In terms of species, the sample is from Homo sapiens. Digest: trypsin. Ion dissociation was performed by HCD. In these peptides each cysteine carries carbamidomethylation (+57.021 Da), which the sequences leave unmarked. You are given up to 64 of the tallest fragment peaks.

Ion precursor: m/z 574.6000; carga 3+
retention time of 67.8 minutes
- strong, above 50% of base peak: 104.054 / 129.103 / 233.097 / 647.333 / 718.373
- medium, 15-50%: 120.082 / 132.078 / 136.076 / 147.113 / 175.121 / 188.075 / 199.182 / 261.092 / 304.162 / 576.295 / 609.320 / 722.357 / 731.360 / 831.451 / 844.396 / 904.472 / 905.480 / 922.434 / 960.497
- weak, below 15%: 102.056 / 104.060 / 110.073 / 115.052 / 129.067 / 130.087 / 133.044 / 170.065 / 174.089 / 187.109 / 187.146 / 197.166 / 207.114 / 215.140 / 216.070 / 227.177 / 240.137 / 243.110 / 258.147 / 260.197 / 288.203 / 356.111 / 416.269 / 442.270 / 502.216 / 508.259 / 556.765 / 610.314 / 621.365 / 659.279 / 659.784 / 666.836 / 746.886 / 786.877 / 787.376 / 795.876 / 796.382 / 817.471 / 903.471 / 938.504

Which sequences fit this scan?
MEEN(+0.98)EKELAACQLR [99%]

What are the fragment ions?
102.056  imm(E)
104.054  imm(M)
133.044  imm(C(cam))
175.121  y_1
233.097  a_2
240.137  internal EK-H2O
258.147  internal EK
261.092  b_2
288.203  y_2
416.269  y_3
442.270  internal KELA
502.216  internal EN(+0.98)EK
576.295  y_4
609.320  y_10^2
647.333  y_5
666.836  y_11^2
718.373  y_6
722.357  y_12-H2O^2
731.360  y_12^2
786.877  y_13-H2O^2
787.376  y_13-NH3^2
795.876  y_13^2
796.382  y_13^2 isotope
831.451  y_7
960.497  y_8

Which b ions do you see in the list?
b2.

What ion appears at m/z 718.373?
The annotation at m/z 718.373 is y_6, which stands for the last 6 residues (AACQLR), charge 1+.

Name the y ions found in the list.
y1, y2, y3, y4, y5, y6, y7, y8, y10, y11, y12 and y13.

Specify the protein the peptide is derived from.
Kinesin-1 heavy chain (KIF5B, P33176), residues 622 to 635.